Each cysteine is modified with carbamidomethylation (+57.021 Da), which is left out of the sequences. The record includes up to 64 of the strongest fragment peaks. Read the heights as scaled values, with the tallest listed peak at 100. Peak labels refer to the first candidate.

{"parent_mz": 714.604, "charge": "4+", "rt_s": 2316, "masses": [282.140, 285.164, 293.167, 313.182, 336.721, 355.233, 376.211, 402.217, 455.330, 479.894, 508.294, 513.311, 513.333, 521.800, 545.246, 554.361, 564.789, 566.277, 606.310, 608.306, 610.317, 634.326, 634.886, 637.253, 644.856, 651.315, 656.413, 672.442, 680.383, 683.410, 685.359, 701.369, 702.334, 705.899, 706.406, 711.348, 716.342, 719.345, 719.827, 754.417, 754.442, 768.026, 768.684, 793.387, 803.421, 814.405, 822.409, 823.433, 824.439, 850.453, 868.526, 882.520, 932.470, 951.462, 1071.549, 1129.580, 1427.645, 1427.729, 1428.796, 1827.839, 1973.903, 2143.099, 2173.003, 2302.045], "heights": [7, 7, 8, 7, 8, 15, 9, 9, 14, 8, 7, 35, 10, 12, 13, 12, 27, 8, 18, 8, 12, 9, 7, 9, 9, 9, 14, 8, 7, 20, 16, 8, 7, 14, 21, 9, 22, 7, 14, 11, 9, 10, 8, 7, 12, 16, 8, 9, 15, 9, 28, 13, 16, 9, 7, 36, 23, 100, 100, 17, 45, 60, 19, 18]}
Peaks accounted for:
- 1973.903: y15
- 513.311: y4
- 683.410: b7
- 2173.003: y17
- 2302.045: y18
- 814.405: y7
- 685.359: y6
- 355.233: LAAV internal
- 882.520: b9
- 554.361: b6
- 768.026: y18^3
- 754.442: b8
- 951.462: y8
- 479.894: y11^3
- 701.369: b13-NH3^2
- 719.345: y11^2
Sequence: KLAAVAEAQFNQFHWYHEGDQPLR, probability 90%
Modifications: none
Formula: C131H187N37O36
Calculated monoisotopic mass: 2854.3939 Da
Explained intensity: 24%
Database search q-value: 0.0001
Order taken from the database: K1-A6, F10-F13, H14-Y16, G19-D20, Q21-R24

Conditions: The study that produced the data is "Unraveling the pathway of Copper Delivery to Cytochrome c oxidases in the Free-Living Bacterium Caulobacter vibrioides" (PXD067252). The analysed material came from Caulobacter vibrioides NA1000. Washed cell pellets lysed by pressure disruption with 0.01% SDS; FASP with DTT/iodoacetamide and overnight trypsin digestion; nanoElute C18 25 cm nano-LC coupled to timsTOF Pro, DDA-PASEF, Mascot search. Experimental condition: strain: NA1000; material: whole cells. Peptides were generated by digestion with trypsin. Instrument: timsTOF Pro.